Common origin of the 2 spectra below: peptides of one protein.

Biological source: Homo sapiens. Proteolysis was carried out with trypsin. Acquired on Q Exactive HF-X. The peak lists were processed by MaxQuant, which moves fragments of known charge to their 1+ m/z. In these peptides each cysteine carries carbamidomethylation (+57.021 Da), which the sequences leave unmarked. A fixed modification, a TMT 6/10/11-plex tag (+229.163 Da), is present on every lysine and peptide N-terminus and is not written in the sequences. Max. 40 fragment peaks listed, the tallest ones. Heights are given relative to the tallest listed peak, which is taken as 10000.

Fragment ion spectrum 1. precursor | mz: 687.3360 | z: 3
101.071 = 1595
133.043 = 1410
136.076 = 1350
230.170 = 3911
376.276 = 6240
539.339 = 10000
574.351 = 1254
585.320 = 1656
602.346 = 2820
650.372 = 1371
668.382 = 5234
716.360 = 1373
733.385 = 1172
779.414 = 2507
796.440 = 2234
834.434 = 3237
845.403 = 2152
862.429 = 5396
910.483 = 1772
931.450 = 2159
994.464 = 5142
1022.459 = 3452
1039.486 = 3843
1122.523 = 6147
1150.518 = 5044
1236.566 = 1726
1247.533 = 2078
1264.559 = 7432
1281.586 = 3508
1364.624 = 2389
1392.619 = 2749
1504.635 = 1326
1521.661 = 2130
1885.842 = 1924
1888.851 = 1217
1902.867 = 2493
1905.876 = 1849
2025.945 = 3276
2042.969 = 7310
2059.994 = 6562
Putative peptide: RSEMECQNQEYK
Conf.: 99%
Ion assignments:
376.28: y1
539.34: y2
668.38: y3
796.44: y4
910.48: y5
602.35: b3
733.39: b4
862.43: b5
1022.46: b6
1150.52: b7
1264.56: b8
1392.62: b9
1521.66: b10
650.37: y3-H2O
779.41: y4-NH3
585.32: b3-NH3
716.36: b4-NH3
845.40: b5-NH3
1247.53: b8-NH3
1504.64: b10-NH3
574.35: a3
834.43: a5
994.46: a6
1122.52: a7
1236.57: a8
1364.62: a9
2059.99: parent
101.07: imm. Q
133.04: imm. C(cam)
136.08: imm. Y
230.17: cleaved tag

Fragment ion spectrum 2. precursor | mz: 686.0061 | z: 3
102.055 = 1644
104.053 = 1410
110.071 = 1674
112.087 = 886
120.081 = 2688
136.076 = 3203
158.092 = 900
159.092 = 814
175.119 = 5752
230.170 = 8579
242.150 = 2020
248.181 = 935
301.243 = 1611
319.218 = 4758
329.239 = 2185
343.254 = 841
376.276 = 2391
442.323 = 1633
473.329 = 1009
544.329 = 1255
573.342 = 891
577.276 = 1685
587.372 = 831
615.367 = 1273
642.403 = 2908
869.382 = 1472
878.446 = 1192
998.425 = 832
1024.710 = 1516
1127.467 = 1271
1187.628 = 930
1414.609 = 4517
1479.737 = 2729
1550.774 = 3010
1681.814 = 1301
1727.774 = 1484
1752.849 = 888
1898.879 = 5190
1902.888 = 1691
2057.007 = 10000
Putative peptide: VLAEMREQ(deam)YEAMAER
Conf.: 99%
Ion assignments:
175.12: y1
577.28: y5
869.38: y7
998.43: y8
1127.47: y9
1414.61: y11
1727.77: y14
329.24: b1
442.32: b2
642.40: b4
1187.63: b8
1479.74: b10
1550.77: b11
1681.81: b12
1752.85: b13
158.09: y1-NH3
301.24: a1
102.06: imm. E
104.05: imm. M
112.09: imm. R-NH3
136.08: imm. Y
230.17: cleaved tag

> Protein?
Keratin, type I cytoskeletal 13 (KRT13, P13646).

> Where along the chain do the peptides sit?
VLAEMREQYEAMAER (273-287), RSEMECQNQEYK (378-389).

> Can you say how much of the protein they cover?
Coverage: 27 of 458 residues, 6%.